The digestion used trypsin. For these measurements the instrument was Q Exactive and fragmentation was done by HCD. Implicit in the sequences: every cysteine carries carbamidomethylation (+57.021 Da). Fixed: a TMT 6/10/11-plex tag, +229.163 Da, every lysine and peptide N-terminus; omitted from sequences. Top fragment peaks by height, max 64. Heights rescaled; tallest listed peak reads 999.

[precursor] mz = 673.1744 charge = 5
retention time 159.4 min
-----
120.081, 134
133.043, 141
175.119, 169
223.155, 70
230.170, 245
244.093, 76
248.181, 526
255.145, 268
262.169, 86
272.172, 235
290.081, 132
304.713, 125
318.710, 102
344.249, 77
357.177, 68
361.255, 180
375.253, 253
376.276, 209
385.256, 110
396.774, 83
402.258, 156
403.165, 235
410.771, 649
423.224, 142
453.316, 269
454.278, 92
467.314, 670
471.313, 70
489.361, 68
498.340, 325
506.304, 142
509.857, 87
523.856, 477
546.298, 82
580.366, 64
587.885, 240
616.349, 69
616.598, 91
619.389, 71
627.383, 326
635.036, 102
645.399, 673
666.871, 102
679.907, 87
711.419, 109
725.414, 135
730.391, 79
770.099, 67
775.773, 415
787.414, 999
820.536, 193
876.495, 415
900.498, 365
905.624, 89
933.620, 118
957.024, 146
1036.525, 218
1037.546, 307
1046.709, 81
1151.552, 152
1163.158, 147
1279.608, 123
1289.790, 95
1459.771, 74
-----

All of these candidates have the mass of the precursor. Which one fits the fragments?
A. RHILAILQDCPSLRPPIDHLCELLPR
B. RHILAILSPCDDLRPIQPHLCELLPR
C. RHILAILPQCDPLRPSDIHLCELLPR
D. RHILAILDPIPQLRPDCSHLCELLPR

Answer: A, RHILAILQDCPSLRPPIDHLCELLPR. Matched b and y ions stand at 26 for A, 19 for B, 19 for C and 19 for D.

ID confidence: 99%
Interpreted peaks:
mz,ion
175.12,y1
272.17,y2
385.26,y3
498.34,y4
627.38,y5
787.41,y6
900.50,y7
1459.77,y12
730.39,y12++
957.02,y16++
262.17,b2++
318.71,b3++
375.25,b4++
820.54,b5
410.77,b5++
933.62,b6
467.31,b6++
1046.71,b7
523.86,b7++
587.89,b8++
1289.79,b9
645.40,b9++
725.41,b10++
635.04,b14+++
1163.16,b18++
775.77,b18+++
255.15,y2-NH3
506.30,b2-NH3
619.39,b3-NH3
402.26,b5-NH3++
905.62,a6
244.09,QD internal
290.08,CE internal
357.18,LQD internal
403.17,LCE internal
423.22,PPID internal
454.28,PSLR internal
133.04,C(cam) immonium
230.17,cleaved tag